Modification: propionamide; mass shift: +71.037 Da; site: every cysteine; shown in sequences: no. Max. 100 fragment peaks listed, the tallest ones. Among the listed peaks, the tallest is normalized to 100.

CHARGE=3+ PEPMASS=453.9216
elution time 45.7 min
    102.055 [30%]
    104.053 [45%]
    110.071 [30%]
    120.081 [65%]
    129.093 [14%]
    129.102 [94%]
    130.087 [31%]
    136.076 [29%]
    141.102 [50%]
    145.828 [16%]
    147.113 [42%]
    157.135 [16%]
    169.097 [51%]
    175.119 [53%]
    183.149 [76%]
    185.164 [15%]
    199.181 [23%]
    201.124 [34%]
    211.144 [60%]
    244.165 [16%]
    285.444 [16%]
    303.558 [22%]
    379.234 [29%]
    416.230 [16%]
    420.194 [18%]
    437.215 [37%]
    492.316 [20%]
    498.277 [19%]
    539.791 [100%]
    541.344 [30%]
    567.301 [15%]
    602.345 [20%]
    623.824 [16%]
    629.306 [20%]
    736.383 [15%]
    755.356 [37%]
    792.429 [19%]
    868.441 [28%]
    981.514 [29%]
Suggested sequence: LPAPLIDDSYKK
Reliability: 99%
Mods: none
Formula: C63H102N14O19
Organism: Bos taurus
Observed mass: 1358.743 Da
Order not fixed by the main ion series: D7-K11
Marked peaks: {"y9^2+": 539.791, "y1-H2O": 129.102, "a2": 183.149, "b2": 211.144, "y1": 147.113, "y6": 755.356, "y1-NH3": 130.087, "imm Y": 136.076, "b4": 379.234, "y7": 868.441, "b5": 492.316, "y11^3+": 416.230}

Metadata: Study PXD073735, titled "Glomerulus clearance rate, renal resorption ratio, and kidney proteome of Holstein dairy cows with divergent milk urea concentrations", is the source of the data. The sample is from Bos taurus. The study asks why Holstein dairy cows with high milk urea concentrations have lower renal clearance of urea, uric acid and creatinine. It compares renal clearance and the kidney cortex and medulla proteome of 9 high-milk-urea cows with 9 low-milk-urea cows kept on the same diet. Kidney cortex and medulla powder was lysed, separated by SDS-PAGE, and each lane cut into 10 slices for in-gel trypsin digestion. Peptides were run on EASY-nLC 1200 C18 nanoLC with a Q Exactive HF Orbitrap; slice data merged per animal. Conditions of this sample: strain: German Holstein; material: kidney cortex and medulla; medium: total mixed ration, 15% crude protein. The proteins were cleaved with trypsin. Instrument of acquisition: Q Exactive HF.